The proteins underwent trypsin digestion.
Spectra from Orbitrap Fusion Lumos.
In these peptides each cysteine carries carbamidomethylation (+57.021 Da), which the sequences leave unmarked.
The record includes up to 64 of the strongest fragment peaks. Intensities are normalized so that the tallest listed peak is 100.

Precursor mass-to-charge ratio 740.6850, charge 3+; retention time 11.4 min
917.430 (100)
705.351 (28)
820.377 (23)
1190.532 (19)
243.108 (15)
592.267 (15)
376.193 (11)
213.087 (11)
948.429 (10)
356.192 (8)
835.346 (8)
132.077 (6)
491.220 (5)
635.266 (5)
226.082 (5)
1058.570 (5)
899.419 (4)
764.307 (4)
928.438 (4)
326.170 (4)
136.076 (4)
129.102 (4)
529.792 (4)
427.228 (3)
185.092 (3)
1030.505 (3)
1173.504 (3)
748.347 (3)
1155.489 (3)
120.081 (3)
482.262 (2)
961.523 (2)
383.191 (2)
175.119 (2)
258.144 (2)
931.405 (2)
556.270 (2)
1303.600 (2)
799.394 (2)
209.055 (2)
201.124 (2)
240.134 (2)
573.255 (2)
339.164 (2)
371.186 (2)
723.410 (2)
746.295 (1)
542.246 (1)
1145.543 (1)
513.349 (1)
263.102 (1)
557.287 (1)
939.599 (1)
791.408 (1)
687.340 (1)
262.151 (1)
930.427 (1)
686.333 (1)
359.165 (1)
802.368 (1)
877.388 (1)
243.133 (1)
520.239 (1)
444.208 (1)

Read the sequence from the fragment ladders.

A neutral mass of 2219.033 Da follows from the precursor at m/z 740.6850 with charge 3+.

For the y series, read from the C-terminus and start from water plus a proton (19.018):
y1 175.119: +156.101 = R
y2 262.151: +87.032 = S
y3 376.193: +114.042 = N
y4 491.220: +115.027 = D
y5 592.267: +101.047 = T
y6 705.351: +113.084 = L/I
y7 820.377: +115.026 = D
y8 917.430: +97.053 = P
y9 1030.505: +113.075 = L/I
y10 1145.543: +115.038 = D
What is left from the last y ion to MH+: 1074.50 = residues left unassigned

Start at 1.007 (a proton) and follow the b series from the N-terminus:
b2 243.108: +242.101 = a mass that would fit N + Q
b3 356.192: +113.084 = L/I
b4 427.228: +71.036 = A
b5 556.270: +129.042 = E
b7 799.394: +243.124 = a mass that would fit D + K, or R + S
b8 928.438: +129.044 = E
b10 1190.532: +262.094 = a mass that would fit D + F, or M + M

b 928.438 plus y 1145.543 differs from the neutral mass plus two protons by 147.07 = F

That gives {242.101}LAE{243.124}EFDLPDLTDNSR; these steps do not settle the rest. I and L are not distinguished.

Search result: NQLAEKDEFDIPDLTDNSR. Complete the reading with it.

Gap 242.101 -> NQ (242.102)
Gap 243.124 -> KD (243.122)
Peptide mass: 2219.034 Da (calculated).

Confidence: 99%
Peak labels: imm F (120.081); y1 (175.119); internal-PD-CO (185.092); internal-PD (213.087); b2-NH3 (226.082); internal-EK-H2O (240.134); b2 (243.108); internal-EK (258.144); y2 (262.151); internal-FD (263.102); internal-DIP (326.170); b3-NH3 (339.164); b3 (356.192); y3-NH3 (359.165); y3 (376.193); b4 (427.228); internal-AEKD (444.208); y4 (491.220); internal-KDEF (520.239); internal-PDLTD (542.246); b5 (556.270); y5 (592.267); y6-H2O (687.340); y6 (705.351); b7 (799.394); y7-H2O (802.368); y7 (820.377); y8-H2O (899.419); y8 (917.430); b8 (928.438); y9 (1030.505); y10 (1145.543); b10-NH3 (1173.504); b10 (1190.532)